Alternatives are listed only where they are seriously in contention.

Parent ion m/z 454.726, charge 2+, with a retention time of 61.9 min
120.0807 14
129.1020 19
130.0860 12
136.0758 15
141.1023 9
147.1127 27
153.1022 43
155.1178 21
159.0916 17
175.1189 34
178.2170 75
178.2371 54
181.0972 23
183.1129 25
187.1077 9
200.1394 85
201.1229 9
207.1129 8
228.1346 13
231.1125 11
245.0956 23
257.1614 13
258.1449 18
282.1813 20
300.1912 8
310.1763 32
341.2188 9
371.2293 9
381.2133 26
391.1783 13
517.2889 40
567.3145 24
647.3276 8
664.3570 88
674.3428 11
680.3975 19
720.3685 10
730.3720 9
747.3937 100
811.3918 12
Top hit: PM[+15.9949]FGWVR
Reliability: 0.99
Formula: C43H61N11O9S | Bond coverage: 4 of 6 | Neutral mass: 907.437 Da
Annotation: 120.0807: Imm-F; 159.0916: Imm-W; 175.1189: y1; 181.0972: b2-CH4SO; 245.0956: b2; 257.1614: y2-NH3; 391.1783: int. FGW; 517.2889: y4; 647.3276: y5-NH3; 664.3570: y5; 747.3937: y6-CH4SO; 811.3918: y6

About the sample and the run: The sample was obtained from Arabidopsis thaliana. The study asks whether the Arabidopsis histone chaperone ASF1 works with the HIRA (H3.3) or CAF-1 (H3.1) deposition pathway. Immunoprecipitation-mass spectrometry of tagged ASF1A and ASF1B from inflorescences identified interacting proteins, alongside genetic, chromatin and transcriptomic analyses of asf1 mutants. The sample: strain: Col-0; method: IP-MS, 140 min gradient, Orbitrap. The protease here was trypsin. How were the ions fragmented? By HCD.